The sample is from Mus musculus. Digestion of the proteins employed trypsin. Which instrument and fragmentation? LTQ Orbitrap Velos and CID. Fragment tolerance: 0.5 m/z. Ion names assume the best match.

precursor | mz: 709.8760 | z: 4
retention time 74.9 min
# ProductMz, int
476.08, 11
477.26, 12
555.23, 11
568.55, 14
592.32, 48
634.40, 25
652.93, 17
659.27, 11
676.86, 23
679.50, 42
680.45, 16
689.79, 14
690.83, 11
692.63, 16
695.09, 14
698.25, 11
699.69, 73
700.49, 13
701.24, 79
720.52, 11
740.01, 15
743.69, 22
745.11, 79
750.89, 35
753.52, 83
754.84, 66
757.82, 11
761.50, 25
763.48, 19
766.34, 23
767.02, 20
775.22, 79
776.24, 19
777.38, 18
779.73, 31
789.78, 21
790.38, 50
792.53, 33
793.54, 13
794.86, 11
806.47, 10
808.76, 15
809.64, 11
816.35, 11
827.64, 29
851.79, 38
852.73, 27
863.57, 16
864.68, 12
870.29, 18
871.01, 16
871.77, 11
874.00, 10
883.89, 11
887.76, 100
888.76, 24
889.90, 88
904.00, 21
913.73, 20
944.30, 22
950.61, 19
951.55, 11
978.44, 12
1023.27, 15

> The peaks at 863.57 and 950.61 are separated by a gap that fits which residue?
The observed gap, 87.04, agrees with the residue mass of serine (S), 87.03.

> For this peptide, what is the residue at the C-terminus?
Histidine (H)

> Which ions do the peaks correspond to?
477.26 is y4+; 592.32 is y5+; 679.50 is y6+; 680.45 is y6+ M+1; 775.22 is b16++; 792.53 is y7+; 793.54 is y7+ M+1; 827.64 is b9+; 863.57 is y8+; 887.76 is b19++; 944.30 is b20++; 950.61 is y9+; 951.55 is y9+ M+1; 1023.27 is b22++

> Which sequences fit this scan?
KVADALASAAGHLDDLPGALSALSDLHAH
Estimated confidence: secure, 99%
Other possibilities: -

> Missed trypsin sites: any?
After K1; 1 in total.

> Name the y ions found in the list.
y4, y5, y6, y7, y8 and y9.

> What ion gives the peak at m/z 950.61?
mz=950.61; ion=y9+; description=the last 9 residues (SALSDLHAH), charge 1+